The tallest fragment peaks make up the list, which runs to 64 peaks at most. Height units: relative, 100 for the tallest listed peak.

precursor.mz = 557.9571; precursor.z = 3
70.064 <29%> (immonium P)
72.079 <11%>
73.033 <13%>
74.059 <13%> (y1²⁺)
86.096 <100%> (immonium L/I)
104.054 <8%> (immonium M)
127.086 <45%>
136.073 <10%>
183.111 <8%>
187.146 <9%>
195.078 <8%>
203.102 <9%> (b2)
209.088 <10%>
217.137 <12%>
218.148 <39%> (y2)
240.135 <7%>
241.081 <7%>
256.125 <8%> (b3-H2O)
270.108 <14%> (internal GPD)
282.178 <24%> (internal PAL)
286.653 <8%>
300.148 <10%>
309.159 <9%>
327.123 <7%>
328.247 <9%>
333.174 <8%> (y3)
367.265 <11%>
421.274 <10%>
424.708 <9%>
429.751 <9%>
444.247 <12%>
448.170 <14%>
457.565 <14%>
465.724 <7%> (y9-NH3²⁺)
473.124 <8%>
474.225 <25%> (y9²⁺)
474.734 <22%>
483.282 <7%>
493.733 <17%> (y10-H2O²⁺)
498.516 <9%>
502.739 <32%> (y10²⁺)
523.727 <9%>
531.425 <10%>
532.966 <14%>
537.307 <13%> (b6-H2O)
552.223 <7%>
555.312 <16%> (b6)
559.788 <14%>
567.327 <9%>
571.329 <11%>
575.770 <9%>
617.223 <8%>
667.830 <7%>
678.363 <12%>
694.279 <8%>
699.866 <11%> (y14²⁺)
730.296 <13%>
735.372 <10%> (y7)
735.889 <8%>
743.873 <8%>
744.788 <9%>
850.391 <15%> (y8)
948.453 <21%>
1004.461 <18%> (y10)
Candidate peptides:
1. TTAPALIGPDGTMLDAK: almost certain
PTMs: none | Monoisotopic mass: 1670.8549 Da | Share of listed intensity explained: 46% | Backbone bonds with an ion: 10 of 16 | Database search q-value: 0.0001 | Source protein: Dimethyl sulfoxide reductase (dmsA, I3R6N6) | Residues: 313-329 | Organism: Haloferax mediterranei | Precursor neutral mass: 1670.849 Da | Stretches of unproven order: P4-L6, G11-L14

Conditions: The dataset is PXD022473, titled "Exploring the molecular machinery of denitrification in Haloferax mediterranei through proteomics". This sample is of Haloferax mediterranei ATCC 33500 origin. Recorded for this sample: strain: R-4 (ATCC 33500); material: membrane fraction (detergent micelles); genotype: wild type; treatment: anaerobic with 50 mM nitrate (denitrifying); time: 6 days anaerobic incubation; medium: 20% salt water with 0.5% yeast extract; extract: Triton X-100 solubilised membrane proteins; method: reversed-phase peptide LC, positive ESI QTOF, Auto MS/MS. Proteins were cut into peptides with trypsin. Precursor fragmentation: CID.